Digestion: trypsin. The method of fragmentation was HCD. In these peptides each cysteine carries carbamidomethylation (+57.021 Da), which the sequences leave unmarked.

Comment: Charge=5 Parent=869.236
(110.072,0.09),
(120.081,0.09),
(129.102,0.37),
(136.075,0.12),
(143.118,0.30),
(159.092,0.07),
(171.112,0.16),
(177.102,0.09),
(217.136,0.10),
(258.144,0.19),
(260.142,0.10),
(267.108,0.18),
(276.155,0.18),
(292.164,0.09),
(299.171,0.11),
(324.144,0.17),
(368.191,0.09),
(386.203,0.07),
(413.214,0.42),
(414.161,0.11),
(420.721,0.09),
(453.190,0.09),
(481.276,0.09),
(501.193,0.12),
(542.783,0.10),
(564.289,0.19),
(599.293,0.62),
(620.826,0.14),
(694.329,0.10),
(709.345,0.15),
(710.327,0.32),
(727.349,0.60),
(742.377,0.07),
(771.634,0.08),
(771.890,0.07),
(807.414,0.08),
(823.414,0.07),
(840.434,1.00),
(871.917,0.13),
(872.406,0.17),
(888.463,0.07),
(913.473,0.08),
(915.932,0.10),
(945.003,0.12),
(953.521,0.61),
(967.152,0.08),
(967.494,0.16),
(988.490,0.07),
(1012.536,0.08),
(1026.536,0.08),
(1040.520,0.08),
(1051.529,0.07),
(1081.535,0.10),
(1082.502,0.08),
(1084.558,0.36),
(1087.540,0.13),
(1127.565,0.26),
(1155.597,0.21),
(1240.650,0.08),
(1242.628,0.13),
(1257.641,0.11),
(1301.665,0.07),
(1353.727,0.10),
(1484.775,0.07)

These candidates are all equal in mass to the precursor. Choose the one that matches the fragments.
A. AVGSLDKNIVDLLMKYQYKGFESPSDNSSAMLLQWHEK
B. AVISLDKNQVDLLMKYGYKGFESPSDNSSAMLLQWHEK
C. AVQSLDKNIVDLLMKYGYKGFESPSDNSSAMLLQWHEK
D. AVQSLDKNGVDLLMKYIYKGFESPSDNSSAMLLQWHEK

The answer is D, AVQSLDKNGVDLLMKYIYKGFESPSDNSSAMLLQWHEK. Series b and y, matched ions: 16 for A, 16 for B, 18 for C and 27 for D.

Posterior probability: 99%
Interpreted peaks:
110.072 immonium H
120.081 immonium F
129.102 y1-H2O
136.075 immonium Y
143.118 a2
159.092 immonium W
171.112 b2
258.144 y2-H2O
260.142 internal MK
267.108 internal HE
276.155 y2
292.164 internal KY
299.171 b3
324.144 internal WH
368.191 b4-H2O
386.203 b4
413.214 y3
414.161 internal PSDN
420.721 y6 2+
453.190 internal WHE
481.276 b5-H2O
501.193 internal PSDNS
542.783 y8 2+
564.289 b11 2+
599.293 y4
620.826 b12 2+
709.345 y5-H2O
710.327 y5-NH3
727.349 y5
823.414 y6-NH3
840.434 y6
871.917 y15 2+
888.463 b16 2+
913.473 b9
945.003 b17 2+
953.521 y7
967.152 b26 3+
967.494 b26 3+ iso1
1012.536 b10
1026.536 b18 2+
1084.558 y8
1127.565 b11
1155.597 y9
1240.650 b12
1242.628 y10
1353.727 b13
1484.775 b14